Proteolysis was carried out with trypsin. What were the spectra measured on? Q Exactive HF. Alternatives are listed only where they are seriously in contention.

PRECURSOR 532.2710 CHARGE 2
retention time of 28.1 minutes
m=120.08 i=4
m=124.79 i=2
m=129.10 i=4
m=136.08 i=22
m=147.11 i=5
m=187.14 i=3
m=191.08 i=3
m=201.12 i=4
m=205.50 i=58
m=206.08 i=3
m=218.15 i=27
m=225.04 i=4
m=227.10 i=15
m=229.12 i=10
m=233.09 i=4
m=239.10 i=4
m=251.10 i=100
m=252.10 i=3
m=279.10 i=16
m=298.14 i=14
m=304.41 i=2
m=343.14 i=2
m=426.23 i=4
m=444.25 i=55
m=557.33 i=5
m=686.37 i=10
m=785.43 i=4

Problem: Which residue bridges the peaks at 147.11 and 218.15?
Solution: The two peaks differ by 71.04; this matches alanine (A), residue mass 71.04.

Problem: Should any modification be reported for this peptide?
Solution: No reportable modification.

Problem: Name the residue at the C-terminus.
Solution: The residue is lysine (K).

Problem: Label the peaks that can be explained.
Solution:
147.11,y1 +K
218.15,y2 +A
444.25,y4 +PE
557.33,y5 +I
686.37,y6 +E
785.43,y7 +V
279.10,b2 +DY
129.10,y1-H2O
201.12,y2-NH3
426.23,y4-H2O
251.10,a2
227.10,PE internal
229.12,VE internal
298.14,PEA internal
136.08,Y immonium

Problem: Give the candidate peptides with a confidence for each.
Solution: DYVEIPEAK (confident, 99%)

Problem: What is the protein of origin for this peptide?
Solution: CRISPR system Cmr subunit Cmr2 (cmr2, Q8U1S6), residues 626 to 634.

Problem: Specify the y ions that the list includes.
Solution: y1, y2, y4, y5, y6 and y7.

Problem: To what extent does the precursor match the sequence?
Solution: Calculated m/z: 532.2689; error: +3.9 ppm.

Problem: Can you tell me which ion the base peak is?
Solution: For m/z 251.10, the assignment is a2: the first 2 residues (DY), charge 1+, minus CO.